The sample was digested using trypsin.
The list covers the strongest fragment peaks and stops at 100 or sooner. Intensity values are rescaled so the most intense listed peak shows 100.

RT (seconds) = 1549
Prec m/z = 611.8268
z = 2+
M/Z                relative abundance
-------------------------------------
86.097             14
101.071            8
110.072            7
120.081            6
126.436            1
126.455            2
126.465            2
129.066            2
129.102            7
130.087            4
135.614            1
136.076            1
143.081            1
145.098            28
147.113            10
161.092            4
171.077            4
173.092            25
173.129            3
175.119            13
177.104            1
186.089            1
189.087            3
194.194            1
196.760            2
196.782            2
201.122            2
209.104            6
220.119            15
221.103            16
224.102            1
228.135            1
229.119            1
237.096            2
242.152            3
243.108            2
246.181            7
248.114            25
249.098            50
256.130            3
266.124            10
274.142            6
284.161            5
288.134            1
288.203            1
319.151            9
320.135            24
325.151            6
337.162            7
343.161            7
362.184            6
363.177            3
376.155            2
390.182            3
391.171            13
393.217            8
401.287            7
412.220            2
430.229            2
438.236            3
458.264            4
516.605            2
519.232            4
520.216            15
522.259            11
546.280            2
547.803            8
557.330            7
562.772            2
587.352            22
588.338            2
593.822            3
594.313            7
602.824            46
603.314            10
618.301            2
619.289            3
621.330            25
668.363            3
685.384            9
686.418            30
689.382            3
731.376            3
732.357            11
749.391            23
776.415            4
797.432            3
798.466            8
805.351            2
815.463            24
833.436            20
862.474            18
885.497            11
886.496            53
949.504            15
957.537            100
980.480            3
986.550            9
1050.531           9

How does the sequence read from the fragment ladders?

The precursor sits at m/z 611.8268 with charge 2+, so the neutral mass is 1221.639 Da.

y series, read from the C-terminus, beginning at water plus a proton (19.018):
y1 175.119: +156.101 = R
y2 288.203: +113.084 = L/I
y3 401.287: +113.084 = L/I
y? 587.352: +186.065 = maybe W, or A + D, or E + G; order not shown
y? 686.418: +99.066 = V
y? 815.463: +129.045 = E
y? 886.496: +71.033 = A
y? 957.537: +71.041 = A
Remainder from the last y ion to MH+: 265.11 = maybe H + Q; order not shown

Series: b; read from: N-terminus; start: a proton (1.007):
b2 266.124: +265.117 = maybe H + Q; order not shown
b3 337.162: +71.038 = A

Partial sequence: [265.117 Da]AAEV[186.065 Da]LLR. L stands for leucine or isoleucine, which have the same mass.

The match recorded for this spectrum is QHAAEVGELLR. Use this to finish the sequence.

The gap of 265.117 is QH, calculated 265.117.
The gap of 186.065 is GE, calculated 186.064.
Its calculated mass is 1221.647 Da, and the precursor gives 1221.639.

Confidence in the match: high
Matched peaks:
| m/z | ion |
|---|---|
| 175.119 | y1 |
| 288.203 | y2 |
| 401.287 | y3 |
| 587.352 | y5 |
| 686.418 | y6 |
| 815.463 | y7 |
| 886.496 | y8 |
| 957.537 | y9 |
| 547.803 | y10(2+) |
| 266.124 | b2 |
| 337.162 | b3 |
| 248.114 | b2-18 |
| 249.098 | b2-17 |
| 319.151 | b3-18 |
| 320.135 | b3-17 |
| 391.171 | b4-17 |
| 519.232 | b5-18 |
| 520.216 | b5-17 |
| 618.301 | b6-18 |
| 619.289 | b6-17 |
| 805.351 | b8-17 |
| 101.071 | a1 |
| 602.824 | precursor-18(2+) |
| 603.314 | precursor-17(2+) |
| 143.081 | internal-AA |
| 201.122 | internal-EV-28 |
| 209.104 | internal-HA |
| 229.119 | internal-EV |
| 86.097 | immonium L/I |
| 110.072 | immonium H |
Probably co-isolated: TATSLQVEM(ox)VK (2+), giving y1 147.113, b2 173.092, y2 246.181, b3 274.142, y3 393.217, y4 522.259, y5 621.330, y6 749.391, y7 862.474, y8 949.504